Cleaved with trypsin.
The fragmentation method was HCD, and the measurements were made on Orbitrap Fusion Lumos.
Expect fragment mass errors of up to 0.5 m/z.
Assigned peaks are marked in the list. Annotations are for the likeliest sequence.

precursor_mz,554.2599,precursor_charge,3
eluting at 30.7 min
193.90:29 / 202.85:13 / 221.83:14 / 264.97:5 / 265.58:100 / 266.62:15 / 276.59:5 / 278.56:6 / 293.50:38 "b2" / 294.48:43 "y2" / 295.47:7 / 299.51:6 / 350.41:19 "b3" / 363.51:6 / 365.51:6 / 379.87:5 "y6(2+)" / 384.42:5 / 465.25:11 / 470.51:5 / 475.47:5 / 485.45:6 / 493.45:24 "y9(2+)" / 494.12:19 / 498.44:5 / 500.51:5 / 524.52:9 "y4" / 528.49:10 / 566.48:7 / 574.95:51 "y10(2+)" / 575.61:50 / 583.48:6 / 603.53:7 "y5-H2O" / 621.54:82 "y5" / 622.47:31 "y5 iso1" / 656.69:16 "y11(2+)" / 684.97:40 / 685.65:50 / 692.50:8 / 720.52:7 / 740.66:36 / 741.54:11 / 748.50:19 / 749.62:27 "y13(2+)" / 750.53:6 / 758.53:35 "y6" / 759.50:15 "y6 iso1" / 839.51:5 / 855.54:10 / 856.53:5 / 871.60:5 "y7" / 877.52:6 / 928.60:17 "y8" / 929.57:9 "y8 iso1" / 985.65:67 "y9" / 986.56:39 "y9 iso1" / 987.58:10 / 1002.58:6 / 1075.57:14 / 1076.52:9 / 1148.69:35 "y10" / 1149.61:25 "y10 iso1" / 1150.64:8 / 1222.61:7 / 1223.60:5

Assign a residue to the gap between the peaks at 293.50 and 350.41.
Peak-to-peak difference 56.91; matches glycine (G), residue mass 57.02.

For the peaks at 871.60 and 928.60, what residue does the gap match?
Measured gap 57.00 versus residue mass 57.02: a match to glycine (G).

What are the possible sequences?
{"YEGYYGGIHPTEFK": "very strong, 99%"}

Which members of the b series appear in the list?
b2 and b3.

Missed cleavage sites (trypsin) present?
Zero.

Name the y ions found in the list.
y2, y4, y5, y6, y7, y8, y9, y10, y11 and y13.

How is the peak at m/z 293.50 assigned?
That's b2 at m/z 293.50, in other words the first 2 residues (YE), charge 1+.